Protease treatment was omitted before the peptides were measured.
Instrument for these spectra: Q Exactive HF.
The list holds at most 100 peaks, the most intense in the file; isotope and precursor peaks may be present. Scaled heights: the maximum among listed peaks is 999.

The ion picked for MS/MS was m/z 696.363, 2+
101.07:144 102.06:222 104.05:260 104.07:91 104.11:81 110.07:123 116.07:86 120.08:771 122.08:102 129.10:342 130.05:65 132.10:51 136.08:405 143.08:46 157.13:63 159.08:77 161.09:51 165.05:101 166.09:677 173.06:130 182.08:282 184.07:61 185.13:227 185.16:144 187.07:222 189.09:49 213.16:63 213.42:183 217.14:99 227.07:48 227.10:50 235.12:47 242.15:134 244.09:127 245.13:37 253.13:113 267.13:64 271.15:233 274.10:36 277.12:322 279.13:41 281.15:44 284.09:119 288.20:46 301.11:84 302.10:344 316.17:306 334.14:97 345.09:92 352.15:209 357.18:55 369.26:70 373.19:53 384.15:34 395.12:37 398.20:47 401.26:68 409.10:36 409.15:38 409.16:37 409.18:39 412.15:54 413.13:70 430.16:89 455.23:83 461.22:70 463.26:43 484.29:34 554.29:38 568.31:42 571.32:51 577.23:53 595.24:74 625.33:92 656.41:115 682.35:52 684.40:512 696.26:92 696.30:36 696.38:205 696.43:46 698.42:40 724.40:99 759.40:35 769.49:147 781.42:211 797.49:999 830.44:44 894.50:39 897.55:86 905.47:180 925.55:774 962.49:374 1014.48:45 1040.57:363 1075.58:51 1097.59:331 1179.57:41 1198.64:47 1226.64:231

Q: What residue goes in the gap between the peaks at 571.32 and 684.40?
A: The residue matching the gap of 113.08 is leucine or isoleucine (L/I), residue mass 113.08.

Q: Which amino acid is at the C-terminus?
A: F = phenylalanine.

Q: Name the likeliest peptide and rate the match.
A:
#1 VIRDSLLQDGEF (prob. 0.99)

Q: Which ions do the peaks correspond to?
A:
- 101.07: imm(Q)
- 102.06: imm(E)
- 120.08: imm(F)
- 159.08: internal GE-28
- 166.09: y1
- 173.06: internal DG
- 185.16: a2
- 187.07: internal GE
- 213.16: b2
- 242.15: internal LQ
- 244.09: internal QD
- 277.12: y2-18
- 284.09: internal DGE-18
- 301.11: internal QDG
- 302.10: internal DGE
- 334.14: y3-18
- 352.15: y3
- 357.18: internal LQD
- 369.26: b3
- 430.16: internal QDGE
- 484.29: b4
- 554.29: b5-17
- 571.32: b5
- 577.23: y5-18
- 595.24: y5
- 656.41: a6
- 684.40: b6
- 769.49: a7
- 797.49: b7
- 897.55: a8
- 925.55: b8
- 1040.57: b9
- 1097.59: b10
- 1179.57: y10
- 1198.64: a11
- 1226.64: b11

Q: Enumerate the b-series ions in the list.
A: b2, b3, b4, b5, b6, b7, b8, b9, b10 and b11.

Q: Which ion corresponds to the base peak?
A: m/z 797.49 is due to b7, that is, the first 7 residues (VIRDSLL), charge 1+.

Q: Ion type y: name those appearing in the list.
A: y1, y3, y5 and y10.